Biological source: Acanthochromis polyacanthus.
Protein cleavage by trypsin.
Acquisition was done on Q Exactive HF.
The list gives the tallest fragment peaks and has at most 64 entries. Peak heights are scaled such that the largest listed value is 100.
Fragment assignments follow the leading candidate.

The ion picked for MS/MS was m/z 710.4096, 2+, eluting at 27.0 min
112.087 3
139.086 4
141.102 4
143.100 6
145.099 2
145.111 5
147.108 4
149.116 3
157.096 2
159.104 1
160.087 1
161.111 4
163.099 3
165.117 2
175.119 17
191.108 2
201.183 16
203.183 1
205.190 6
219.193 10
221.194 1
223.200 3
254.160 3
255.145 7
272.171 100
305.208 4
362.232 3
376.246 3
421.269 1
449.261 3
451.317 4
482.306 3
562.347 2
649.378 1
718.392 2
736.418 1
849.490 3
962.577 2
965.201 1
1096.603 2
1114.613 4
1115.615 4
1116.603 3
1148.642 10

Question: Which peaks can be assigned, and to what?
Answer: 175.119 [y1 +R], 272.171 [y2 +P], 362.232 [b1 +[iTRAQ8plex]-G], 449.261 [b2 +S], 562.347 [b3 +L], 649.378 [b4 +S], 736.418 [b5 +S], 849.490 [b6 +L], 962.577 [b7 +L], 1148.642 [b9 +AD], 254.160 [y2-H2O], 255.145 [y2-NH3], 718.392 [b5-H2O], 421.269 [a2], 112.087 [Imm-R-NH3]

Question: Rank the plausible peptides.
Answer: [iTRAQ8plex]-GSLSSLLADPR
Assignment confidence: secure

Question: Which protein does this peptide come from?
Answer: Neural cell adhesion molecule L1 (A0A3Q1G2H4), residues 482 to 492 (other genes whose proteins hold it: 2).

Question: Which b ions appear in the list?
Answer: b1, b2, b3, b4, b5, b6, b7 and b9.

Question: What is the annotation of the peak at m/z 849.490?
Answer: You are looking at b6 at m/z 849.490, which corresponds to the first 6 residues (GSLSSL), charge 1+.